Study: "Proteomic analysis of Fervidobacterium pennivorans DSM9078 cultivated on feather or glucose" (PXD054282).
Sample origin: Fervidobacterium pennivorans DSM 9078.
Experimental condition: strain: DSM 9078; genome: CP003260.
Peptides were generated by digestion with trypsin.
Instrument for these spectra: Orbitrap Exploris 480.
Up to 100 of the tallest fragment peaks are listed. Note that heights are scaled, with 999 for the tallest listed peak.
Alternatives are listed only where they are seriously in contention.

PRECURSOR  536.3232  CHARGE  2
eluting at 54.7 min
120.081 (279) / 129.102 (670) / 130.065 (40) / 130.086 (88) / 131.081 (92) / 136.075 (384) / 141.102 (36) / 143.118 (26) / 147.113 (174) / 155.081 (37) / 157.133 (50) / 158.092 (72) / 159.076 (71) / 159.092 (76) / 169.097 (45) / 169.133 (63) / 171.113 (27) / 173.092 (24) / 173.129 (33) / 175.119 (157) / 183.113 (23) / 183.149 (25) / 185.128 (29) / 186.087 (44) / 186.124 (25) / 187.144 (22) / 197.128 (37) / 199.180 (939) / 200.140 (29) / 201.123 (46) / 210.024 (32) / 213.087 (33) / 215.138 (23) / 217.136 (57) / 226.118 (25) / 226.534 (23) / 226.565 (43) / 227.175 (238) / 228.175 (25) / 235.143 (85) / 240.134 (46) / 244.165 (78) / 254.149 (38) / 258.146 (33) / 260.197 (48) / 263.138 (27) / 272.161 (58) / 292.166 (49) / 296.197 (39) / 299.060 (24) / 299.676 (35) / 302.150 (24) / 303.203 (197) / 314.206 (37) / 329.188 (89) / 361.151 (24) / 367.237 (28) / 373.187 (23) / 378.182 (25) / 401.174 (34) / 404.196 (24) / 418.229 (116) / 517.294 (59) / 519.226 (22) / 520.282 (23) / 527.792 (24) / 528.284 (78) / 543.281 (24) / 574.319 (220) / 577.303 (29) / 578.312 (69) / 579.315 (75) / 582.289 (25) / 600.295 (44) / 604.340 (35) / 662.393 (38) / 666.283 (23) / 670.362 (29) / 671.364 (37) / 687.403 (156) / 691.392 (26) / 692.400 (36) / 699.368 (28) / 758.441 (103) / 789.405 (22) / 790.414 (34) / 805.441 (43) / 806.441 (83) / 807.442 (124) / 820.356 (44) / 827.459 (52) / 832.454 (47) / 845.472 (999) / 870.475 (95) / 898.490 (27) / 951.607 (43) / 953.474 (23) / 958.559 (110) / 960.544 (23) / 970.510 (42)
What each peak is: 129.102 -> y1-H2O, 130.086 -> y1-NH3, 131.081 -> internal SA-CO, 143.118 -> internal LG-CO, 147.113 -> y1, 157.133 -> internal AL-CO, 159.076 -> internal SA, 171.113 -> internal LG, 173.129 -> internal IS-CO, 183.113 -> internal IS-H2O, 185.128 -> internal AL, 199.180 -> a2, 201.123 -> internal IS, 227.175 -> b2, 254.149 -> internal ISA-H2O, 272.161 -> internal ISA, 296.197 -> b3-H2O, 303.203 -> y3, 314.206 -> b3, 367.237 -> b4-H2O, 418.229 -> y4, 517.294 -> y5, 574.319 -> y6, 687.403 -> y7, 758.441 -> y8, 827.459 -> y9-H2O, 845.472 -> y9, 958.559 -> y10
Best match: IISALGVDGVK [very strong]
Molecular formula: C48H86N12O15
Monoisotopic mass: 1070.6336 Da
Intensity explained: 56%
Bond coverage: 9 of 10
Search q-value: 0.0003